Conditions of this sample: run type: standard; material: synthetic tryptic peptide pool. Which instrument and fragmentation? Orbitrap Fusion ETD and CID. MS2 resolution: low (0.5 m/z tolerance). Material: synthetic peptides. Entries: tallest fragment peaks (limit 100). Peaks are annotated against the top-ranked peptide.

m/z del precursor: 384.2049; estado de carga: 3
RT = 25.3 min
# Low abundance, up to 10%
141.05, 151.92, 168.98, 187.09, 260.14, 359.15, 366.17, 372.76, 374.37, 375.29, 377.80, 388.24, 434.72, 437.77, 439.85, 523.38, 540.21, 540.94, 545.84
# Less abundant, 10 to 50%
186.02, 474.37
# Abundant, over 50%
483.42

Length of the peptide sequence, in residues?
The peptide has 10 residues.

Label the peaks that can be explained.
y2	260.14
y3	359.15
y7²⁺	434.72
y8²⁺	483.42
y9²⁺	540.21
b2	186.02
y8-H2O²⁺	474.37
b2-NH3	168.98

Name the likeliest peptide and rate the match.
ANPHGEWVLK
Confidence: confident, 99%